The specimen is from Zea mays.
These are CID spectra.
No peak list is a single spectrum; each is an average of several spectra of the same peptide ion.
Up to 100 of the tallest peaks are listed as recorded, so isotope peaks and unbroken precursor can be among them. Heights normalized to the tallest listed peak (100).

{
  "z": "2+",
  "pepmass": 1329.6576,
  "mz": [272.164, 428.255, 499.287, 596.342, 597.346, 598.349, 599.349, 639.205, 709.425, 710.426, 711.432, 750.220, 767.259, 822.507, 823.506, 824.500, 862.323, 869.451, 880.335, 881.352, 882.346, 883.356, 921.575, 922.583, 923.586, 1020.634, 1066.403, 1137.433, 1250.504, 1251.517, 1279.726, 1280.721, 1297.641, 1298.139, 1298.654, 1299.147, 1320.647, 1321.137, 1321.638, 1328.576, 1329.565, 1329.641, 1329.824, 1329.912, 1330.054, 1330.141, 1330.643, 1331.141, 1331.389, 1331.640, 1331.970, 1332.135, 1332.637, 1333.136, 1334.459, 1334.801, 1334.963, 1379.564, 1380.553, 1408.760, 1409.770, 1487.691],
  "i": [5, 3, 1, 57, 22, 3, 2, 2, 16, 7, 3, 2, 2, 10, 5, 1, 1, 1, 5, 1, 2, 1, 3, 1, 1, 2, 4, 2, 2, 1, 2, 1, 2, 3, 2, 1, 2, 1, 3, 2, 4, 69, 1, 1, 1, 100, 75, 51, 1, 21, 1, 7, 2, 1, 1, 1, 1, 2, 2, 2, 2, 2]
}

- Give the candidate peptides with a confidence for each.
  * GFM(+15.99)GDDQLGEALEGSDVVIIPAGVPR (near certain, 99%)

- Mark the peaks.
  1329.64,p^2
596.34,y6
597.35,y6+i
709.43,y7
822.51,y8
710.43,y7+i
823.51,y8+i
272.16,y2
880.34,b8
1066.40,b10
598.35,y6+2i
711.43,y7+2i
428.26,y4
1321.64,p-H2O^2+2i
921.58,y9
1298.14,p-CH4SO^2+i
639.21,b6
1137.43,b11
1408.76,y14
1279.73,y13
1379.56,b13
1298.65,p-CH4SO^2+2i
1409.77,y14+i
1297.64,p-CH4SO^2
1320.65,p-H2O^2
767.26,b7
599.35,y6+3i
1250.50,b12
1020.63,y10
750.22,b7-NH3
1380.55,b13+i
499.29,y5
1280.72,y13+i
881.35,b8+i
1251.52,b12+i
1299.15,p-CH4SO^2+3i
923.59,y9+2i
1321.14,p-H2O^2+i
824.50,y8+2i
922.58,y9+i
862.32,b8-H2O

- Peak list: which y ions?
  y2, y4, y5, y6, y7, y8, y9, y10, y13 and y14.

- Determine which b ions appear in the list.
  b6, b7, b8, b10, b11, b12 and b13.

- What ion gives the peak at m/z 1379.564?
  m/z 1379.564 is b13: the first 13 residues (GFMGDDQLGEALE), charge 1+.